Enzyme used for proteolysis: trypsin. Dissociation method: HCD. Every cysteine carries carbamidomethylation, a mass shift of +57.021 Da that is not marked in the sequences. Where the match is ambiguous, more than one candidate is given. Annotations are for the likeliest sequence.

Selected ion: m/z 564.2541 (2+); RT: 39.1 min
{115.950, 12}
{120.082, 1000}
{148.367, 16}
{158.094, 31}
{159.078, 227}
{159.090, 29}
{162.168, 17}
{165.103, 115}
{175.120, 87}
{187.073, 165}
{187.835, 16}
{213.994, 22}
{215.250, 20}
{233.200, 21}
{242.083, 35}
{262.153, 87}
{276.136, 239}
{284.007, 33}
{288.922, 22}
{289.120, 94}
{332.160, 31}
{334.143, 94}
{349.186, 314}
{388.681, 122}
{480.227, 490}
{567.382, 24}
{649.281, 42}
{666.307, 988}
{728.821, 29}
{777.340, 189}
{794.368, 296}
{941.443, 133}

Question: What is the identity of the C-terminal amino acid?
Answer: Arginine, R.

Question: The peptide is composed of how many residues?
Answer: The peptide is 9 residues long.

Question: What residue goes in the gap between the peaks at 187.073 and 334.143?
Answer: The interval measures 147.070 and matches phenylalanine (F), residue mass 147.068.

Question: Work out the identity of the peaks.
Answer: 175.12: y1 +R | 262.15: y2 +S | 349.19: y3 +S | 480.23: y4 +M | 666.31: y5 +W | 794.37: y6 +Q | 941.44: y7 +F | 187.07: b2 +DA | 334.14: b3 +F | 158.09: y1-NH3 | 332.16: y3-NH3 | 649.28: y5-NH3 | 777.34: y6-NH3 | 388.68: y6-H2O^2+ | 159.08: a2 | 276.14: FQ internal | 120.08: imm. F

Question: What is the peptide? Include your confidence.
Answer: DAFQWMSSR
Confidence: confident

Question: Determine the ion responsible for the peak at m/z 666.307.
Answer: The ion y5 gives the peak at m/z 666.307; it corresponds to the last 5 residues (WMSSR), charge 1+.

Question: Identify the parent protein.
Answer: DAP3-binding cell death enhancer 1 (DELE1, Q14154), residues 68 to 76.

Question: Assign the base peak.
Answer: The peak at m/z 120.082 is the ion imm. F, which here means the immonium ion of phenylalanine.